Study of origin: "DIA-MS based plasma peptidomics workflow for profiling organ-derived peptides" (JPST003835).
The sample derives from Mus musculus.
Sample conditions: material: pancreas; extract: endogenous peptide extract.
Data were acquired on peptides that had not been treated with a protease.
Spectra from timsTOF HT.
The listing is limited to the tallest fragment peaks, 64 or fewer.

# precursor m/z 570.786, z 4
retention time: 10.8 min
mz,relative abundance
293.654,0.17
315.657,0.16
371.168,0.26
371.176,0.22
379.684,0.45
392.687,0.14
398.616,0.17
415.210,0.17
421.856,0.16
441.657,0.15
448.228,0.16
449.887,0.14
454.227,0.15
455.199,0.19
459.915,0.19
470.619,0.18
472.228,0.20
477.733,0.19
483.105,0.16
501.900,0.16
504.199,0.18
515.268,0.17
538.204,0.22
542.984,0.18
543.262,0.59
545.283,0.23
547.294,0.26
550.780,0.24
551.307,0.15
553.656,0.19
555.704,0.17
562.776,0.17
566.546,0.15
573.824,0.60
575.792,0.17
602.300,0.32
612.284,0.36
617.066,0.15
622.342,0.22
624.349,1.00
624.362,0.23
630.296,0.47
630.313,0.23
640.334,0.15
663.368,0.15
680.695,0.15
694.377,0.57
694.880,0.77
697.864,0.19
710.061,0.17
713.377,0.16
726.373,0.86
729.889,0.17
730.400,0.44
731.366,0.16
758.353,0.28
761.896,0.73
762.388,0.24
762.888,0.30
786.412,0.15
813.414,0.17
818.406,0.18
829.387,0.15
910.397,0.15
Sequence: GSNRGASQAGM[+15.9949]TGYGRPRQIIS - 90%
PTMs: oxidation on M11
Chemical formula: C92H154N34O32S
Calculated monoisotopic mass: 2279.1189 Da
Share of listed intensity explained: 51%
Bond coverage: 9 of 21
Source protein: Transgelin (Tagln, P37804)
Position in protein: 180-201
Taxon: Mus musculus
Observed mass: 2279.115 Da
Interpreted peaks: 315.657 is b7^2, 371.168 is b8-NH3^2, 379.684 is b8^2, 415.210 is b4, 455.199 is b5-NH3, 472.228 is b5, 515.268 is a6, 543.262 is b6, 573.824 is y10^2, 602.300 is a7, 612.284 is b7-H2O, 624.349 is y11^2, 630.296 is b7, 694.377 is y13-CH4SO^2, 694.880 is y13-CH4SO^2 iso1, 697.864 is y12^2, 726.373 is y13^2, 758.353 is b8, 761.896 is y14^2, 829.387 is b9